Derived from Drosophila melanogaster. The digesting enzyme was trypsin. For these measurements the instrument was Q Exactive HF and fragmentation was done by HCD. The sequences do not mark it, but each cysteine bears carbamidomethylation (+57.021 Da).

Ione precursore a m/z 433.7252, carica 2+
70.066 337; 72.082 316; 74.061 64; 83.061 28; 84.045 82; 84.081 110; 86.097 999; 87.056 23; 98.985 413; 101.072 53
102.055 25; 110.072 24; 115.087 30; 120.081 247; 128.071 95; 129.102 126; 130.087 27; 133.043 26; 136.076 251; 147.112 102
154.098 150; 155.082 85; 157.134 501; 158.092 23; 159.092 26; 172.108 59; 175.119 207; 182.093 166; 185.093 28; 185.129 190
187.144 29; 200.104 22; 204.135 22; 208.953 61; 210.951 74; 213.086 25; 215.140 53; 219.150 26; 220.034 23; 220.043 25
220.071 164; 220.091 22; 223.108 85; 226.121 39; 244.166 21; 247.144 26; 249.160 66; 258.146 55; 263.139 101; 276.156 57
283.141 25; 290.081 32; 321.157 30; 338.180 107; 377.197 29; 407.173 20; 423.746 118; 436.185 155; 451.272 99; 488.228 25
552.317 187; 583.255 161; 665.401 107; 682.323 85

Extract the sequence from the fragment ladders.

Precursor m/z 433.7252, charge 2+, neutral mass 865.436 Da.

From the C-terminus, the y series, with water plus one proton (19.018) as its origin:
y1 147.112: +128.094 = K
y2 276.156: +129.044 = E
y3 436.185: +160.029 = C(+57.02)
y4 583.255: +147.070 = F
y5 682.323: +99.068 = V
MH+ minus the last y ion: 184.12 = a mass that would fit A + L/I

The steps fix <184.12>VFCEK, where a mass stands for residues that they leave open.

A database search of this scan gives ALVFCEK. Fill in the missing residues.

AL accounts for the 184.12 gap (calc. 184.121).
Whole peptide: calculated 865.437 Da, measured 865.436.

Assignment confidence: confident, 99%
Interpreted peaks:
m/z 147.112: y1
m/z 276.156: y2
m/z 436.185: y3
m/z 583.255: y4
m/z 682.323: y5
m/z 185.129: b2
m/z 129.102: y1-H2O
m/z 130.087: y1-NH3
m/z 258.146: y2-H2O
m/z 157.134: a2
m/z 219.150: int. VF-CO
m/z 247.144: int. VF
m/z 290.081: int. CE
m/z 407.173: int. VFC
m/z 72.082: imm(V)
m/z 84.045: imm(E-H2O)
m/z 84.081: imm(K-NH3)
m/z 86.097: imm(L/I)
m/z 102.055: imm(E)
m/z 120.081: imm(F)
m/z 133.043: imm(C(cam))